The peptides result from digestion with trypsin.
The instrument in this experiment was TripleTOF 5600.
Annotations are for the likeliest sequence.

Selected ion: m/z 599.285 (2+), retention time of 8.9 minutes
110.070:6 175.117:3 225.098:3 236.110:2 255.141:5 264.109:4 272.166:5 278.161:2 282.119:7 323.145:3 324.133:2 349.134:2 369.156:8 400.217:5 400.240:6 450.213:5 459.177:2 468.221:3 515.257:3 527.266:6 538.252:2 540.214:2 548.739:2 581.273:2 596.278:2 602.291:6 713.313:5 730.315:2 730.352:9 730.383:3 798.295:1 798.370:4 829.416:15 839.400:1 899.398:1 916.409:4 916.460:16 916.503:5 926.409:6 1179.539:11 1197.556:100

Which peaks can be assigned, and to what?
175.117 y1 +R; 515.257 y4 +DQP; 602.291 y5 +S; 730.352 y6 +Q; 829.416 y7 +V; 916.460 y8 +S; 527.266 y9++ +H; 282.119 b3 +SGH; 369.156 b4 +S; 468.221 b5 +V; 596.278 b6 +Q; 926.409 b9 +SDQ; 255.141 y2-NH3; 713.313 y6-NH3; 264.109 b3-H2O; 450.213 b5-H2O; 1197.556 precursor; 110.070 H immonium

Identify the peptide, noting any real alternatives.
SGHSVQSDQPR [very strong, 99%]

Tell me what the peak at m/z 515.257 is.
The peak at m/z 515.257 is y4: the last 4 residues (DQPR), charge 1+.

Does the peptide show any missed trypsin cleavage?
It has none.

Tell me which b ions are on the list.
b3, b4, b5, b6 and b9.

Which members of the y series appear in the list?
y1, y4, y5, y6, y7, y8 and y9.